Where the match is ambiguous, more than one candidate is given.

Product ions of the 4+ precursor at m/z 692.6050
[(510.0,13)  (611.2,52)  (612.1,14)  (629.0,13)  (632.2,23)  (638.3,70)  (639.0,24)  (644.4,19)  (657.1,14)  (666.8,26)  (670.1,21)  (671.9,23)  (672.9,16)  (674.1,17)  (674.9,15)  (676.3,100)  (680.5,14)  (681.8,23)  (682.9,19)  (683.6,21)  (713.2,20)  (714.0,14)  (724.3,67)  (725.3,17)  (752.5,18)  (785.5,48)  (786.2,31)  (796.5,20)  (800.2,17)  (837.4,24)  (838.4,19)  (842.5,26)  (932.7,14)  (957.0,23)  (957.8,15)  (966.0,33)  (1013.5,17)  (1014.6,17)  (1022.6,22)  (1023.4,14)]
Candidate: EISVDEKHDFKDGICTLLITEFSK
Reliability: 85%
Not ruled out: another sequence or form (confidence 15%)
Mods: none
Formula: C123H195N29O41S
Theoretical neutral mass: 2766.3786 Da
Precursor error: +4.4 ppm
Matched intensity: 24%
Stretches of unproven order: E1-L17, E21-K24
Fragment assignments:
724.3: y6
611.2: y5
966.0: b17++
837.4: y7
1022.6: b18++
725.3: y6 iso1
612.1: y5 iso1
510.0: y4

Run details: Digestion enzyme: trypsin. Fragmentation technique: CID. Fragment masses are of low resolution, good to about 0.5 m/z.